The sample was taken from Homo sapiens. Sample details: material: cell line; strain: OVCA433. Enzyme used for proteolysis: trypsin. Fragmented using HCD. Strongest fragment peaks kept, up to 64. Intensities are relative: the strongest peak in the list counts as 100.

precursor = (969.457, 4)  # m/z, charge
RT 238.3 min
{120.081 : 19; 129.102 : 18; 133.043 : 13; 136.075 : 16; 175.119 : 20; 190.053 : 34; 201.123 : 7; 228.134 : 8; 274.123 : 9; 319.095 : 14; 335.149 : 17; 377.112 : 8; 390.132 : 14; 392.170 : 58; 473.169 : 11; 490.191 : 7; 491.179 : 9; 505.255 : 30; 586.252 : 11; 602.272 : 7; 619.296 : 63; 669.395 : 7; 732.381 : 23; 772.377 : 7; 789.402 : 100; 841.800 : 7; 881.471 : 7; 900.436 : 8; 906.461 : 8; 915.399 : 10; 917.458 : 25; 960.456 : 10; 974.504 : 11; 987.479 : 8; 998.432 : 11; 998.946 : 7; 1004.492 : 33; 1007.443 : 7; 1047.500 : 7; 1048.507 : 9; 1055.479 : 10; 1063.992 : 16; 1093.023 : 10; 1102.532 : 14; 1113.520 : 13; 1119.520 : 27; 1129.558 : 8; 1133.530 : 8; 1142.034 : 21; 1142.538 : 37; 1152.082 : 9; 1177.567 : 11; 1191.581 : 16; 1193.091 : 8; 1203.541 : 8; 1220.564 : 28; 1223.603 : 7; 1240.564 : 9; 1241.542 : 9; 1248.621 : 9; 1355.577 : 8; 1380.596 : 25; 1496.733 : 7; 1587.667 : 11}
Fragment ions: y1 +R 175.119 | y2 +C(+57.02) 335.149 | y3 +G 392.170 | y4 +L 505.255 | y5 +N 619.296 | y6 +L 732.381 | y7 +G 789.402 | y8 +Q 917.458 | y9 +S 1004.492 | y10 +D 1119.520 | y11 +T 1220.564 | y12 +C(+57.02) 1380.596 | b1 +(+42.01)-M(+15.99) 190.053 | b2 +E 319.095 | b3 +A 390.132 | b4 +T 491.179 | b8 998.432 | b11 +LED 1355.577 | b13 +TM 1587.667 | b15(2+) +KN 915.399 | b17(2+) +PS 1007.443 | b18(2+) +I 1063.992 | b19(2+) +V 1113.520 | b20(2+) +G 1142.034 | y5-17 602.272 | y7-17 772.377 | y8-17 900.436 | y11-17 1203.541 | b4-18 473.169 | b5-18 586.252 | b18-17(2+) 1055.479 | b20-17(2+) 1133.530 | int(SI) 201.123 | int(LN) 228.134 | int(LC(+57.02)) 274.123 | int(C(+57.02)TD) 377.112 | immonium C(cam) 133.043 | b20(2+) isotope 1142.538
Possible peptides: {"(+42.01)-M(+15.99)EATLEQHLEDTMKNPSIVGVLC(+57.02)TDSQGLNLGC(+57.02)R": "very strong"}
Modifications: acetylation on the N-terminus, oxidation on M1, carbamidomethylation on C23 and carbamidomethylation on C33; Monoisotopic mass: 3873.8005 Da; Cleavages seen: 24 of 33; Species: Homo sapiens; Observed mass: 3873.799 Da; Residues the ladder does not order: L5-H8, L9-D11, T12-M13, K14-N15, P16-S17, V21-L22